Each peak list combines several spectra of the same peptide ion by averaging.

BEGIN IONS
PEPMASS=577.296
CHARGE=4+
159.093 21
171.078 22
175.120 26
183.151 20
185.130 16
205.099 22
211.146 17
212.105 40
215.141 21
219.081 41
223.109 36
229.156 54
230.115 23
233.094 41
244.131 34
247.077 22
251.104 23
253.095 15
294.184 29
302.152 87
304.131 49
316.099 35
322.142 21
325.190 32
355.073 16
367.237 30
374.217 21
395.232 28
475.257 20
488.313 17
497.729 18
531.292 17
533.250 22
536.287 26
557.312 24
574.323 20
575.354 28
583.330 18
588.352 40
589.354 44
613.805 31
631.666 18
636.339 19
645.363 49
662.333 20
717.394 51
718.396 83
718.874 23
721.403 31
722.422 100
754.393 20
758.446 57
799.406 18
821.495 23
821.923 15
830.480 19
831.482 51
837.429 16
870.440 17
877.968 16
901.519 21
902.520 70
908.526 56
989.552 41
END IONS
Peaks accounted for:
- y2, 294.184
- y5, 636.339
- y6, 799.406
- y7, 870.440
- y14++, 877.968
- b9++, 613.805
- b10++, 662.333
- b11++, 718.874
- b12++, 754.393
- immonium W, 159.093
Leading candidate: LWDHLEERFPLAYNDLFK
Est. probability: 0.90
PTMs: none
Elemental formula: C110H156N26O29
Monoisotopic mass: 2305.1532 Da
Share of listed intensity explained: 11%
Bond coverage: 7 of 17
Species: Escherichia coli

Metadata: organism=Escherichia coli. The fragmentation method was HCD.